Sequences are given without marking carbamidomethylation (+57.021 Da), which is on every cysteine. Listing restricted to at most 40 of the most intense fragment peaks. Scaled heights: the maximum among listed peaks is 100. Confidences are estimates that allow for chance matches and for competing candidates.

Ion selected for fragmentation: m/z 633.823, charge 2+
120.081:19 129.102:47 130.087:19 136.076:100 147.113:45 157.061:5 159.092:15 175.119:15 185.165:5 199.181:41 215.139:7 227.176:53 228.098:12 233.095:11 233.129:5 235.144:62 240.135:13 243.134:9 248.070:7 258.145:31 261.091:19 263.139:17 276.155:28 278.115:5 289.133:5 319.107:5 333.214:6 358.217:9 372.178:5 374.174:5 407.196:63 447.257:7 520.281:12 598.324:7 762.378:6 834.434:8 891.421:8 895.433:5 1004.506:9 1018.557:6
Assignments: {"147.113": "y1 +K", "333.214": "y3 +SV", "447.257": "y4 +N", "762.378": "y6 +EW", "891.421": "y7 +E", "1004.506": "y8 +I", "263.139": "b2 +YV", "129.102": "y1-H2O", "130.087": "y1-NH3", "358.217": "b3-H2O", "235.144": "a2", "215.139": "int IE-CO", "243.134": "int IE", "372.178": "int IEE", "136.076": "Y immonium", "159.092": "W immonium"}
Proposed sequence: YVIEEWNSVK (prob. 0.99)
Modified residues: none; Explained intensity: 49%; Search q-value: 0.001; Taxon: Treponema denticola; Order taken from the database: Y1-V2, E5-W6, S8-V9

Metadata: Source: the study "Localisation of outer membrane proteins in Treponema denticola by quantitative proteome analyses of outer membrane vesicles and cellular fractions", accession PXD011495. Sampled organism(s): Treponema denticola ATCC 35405. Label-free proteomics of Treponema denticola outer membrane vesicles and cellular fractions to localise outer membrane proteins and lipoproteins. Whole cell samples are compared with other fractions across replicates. Sample details: strain: ATCC 35405. The protease used was trypsin. Note that the data were acquired on Q Exactive with HCD fragmentation.